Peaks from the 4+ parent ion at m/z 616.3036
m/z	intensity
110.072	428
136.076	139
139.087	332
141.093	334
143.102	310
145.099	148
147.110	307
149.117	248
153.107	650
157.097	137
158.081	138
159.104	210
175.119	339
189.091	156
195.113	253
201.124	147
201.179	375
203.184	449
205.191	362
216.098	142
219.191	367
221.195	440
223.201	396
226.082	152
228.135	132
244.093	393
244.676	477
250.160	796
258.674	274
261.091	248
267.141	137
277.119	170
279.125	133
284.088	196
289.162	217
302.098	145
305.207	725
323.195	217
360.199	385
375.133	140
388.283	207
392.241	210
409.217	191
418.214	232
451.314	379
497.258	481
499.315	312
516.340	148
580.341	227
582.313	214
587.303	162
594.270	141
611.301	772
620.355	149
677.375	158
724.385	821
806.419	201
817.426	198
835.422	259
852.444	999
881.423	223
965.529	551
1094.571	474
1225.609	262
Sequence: K(+304.21)M(+15.99)EGDLNEMEIQLNHANR - fair; or (+304.21)-KM(+15.99)EGDLNEMEIQLNHANR - speculative
The doubt is over which residue is modified.
Matched peaks (first sequence): H immonium = 110.072; y(1) = 175.119; internal EGD-H2O = 284.088; y(2) = 289.162; internal EGD = 302.098; y(3) = 360.199; internal NEM = 375.133; y(7)-NH3++ = 418.214; y(4) = 497.258; b(2) = 580.341; y(5)-NH3 = 594.270; y(5) = 611.301; y(6) = 724.385; y(7)-NH3 = 835.422; y(7) = 852.444; y(8) = 965.529; y(9) = 1094.571; y(10) = 1225.609

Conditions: The sample was prepared from Sus scrofa domesticus. The sample: run type: fraction series; strain: Duroc x Landrace x Large White crossbred; material: longissimus dorsi skeletal muscle; multiplexed diets: control (1.31% lysine), lysine deficiency (0.83% lysine), lysine rescue, pooled reference; fraction: 8. Digestion of the proteins employed trypsin. The instrument was Orbitrap Fusion, and the fragmentation method was HCD.